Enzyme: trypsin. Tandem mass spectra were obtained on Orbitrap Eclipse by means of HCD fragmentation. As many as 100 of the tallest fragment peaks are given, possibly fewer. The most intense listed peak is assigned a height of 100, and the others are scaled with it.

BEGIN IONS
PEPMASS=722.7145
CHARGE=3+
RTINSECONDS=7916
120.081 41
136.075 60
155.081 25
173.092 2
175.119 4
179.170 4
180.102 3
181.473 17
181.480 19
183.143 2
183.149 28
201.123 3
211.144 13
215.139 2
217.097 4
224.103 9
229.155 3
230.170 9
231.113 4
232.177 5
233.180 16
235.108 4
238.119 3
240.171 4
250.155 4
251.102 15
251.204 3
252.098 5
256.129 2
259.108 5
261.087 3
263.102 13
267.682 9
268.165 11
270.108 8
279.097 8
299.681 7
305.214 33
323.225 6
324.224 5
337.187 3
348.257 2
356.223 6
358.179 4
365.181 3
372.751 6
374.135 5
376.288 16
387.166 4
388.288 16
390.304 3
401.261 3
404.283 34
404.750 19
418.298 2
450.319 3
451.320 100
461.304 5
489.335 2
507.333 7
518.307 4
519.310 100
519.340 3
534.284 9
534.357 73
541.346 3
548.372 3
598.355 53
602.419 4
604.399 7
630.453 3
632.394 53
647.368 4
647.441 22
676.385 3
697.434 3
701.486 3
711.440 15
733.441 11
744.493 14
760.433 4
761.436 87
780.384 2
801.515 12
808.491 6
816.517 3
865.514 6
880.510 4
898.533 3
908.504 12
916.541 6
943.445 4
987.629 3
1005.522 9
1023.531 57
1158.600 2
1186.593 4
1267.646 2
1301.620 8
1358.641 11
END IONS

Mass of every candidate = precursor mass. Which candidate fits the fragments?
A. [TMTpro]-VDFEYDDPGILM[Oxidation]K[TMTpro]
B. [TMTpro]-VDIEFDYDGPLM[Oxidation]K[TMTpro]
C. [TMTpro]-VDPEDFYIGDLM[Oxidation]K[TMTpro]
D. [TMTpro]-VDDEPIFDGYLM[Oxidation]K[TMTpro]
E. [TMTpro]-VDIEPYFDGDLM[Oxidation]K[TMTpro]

Pick B, [TMTpro]-VDIEFDYDGPLM[Oxidation]K[TMTpro].

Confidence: 99%
Ions assigned: 451.320 is y1 +K[TMTpro], 598.355 is y2 +M[Oxidation], 299.681 is y2++, 711.440 is y3 +L, 356.223 is y3++, 808.491 is y4 +P, 404.750 is y4++, 865.514 is y5 +G, 404.283 is b1 +[TMTpro]-V, 519.310 is b2 +D, 632.394 is b3 +I, 761.436 is b4 +E, 908.504 is b5 +F, 1023.531 is b6 +D, 1186.593 is b7 +Y, 1301.620 is b8 +D, 1358.641 is b9 +G, 534.357 is y2-CH4SO, 267.682 is y2-CH4SO++, 647.441 is y3-CH4SO, 324.224 is y3-CH4SO++, 744.493 is y4-CH4SO, 372.751 is y4-CH4SO++, 801.515 is y5-CH4SO, 916.541 is y6-CH4SO, 1005.522 is b6-H2O, 376.288 is a1, 604.399 is a3, 733.441 is a4, 880.510 is a5, 1158.600 is a7, 155.081 is int GP, 183.149 is int PL-CO, 211.144 is int PL, 235.108 is int FD-CO, 251.102 is int DY-CO, 263.102 is int FD, 268.165 is int GPL, 270.108 is int DGP, 279.097 is int DY, 358.179 is int PLM[Oxidation], 120.081 is imm. F, 136.075 is imm. Y, 305.214 is intact tag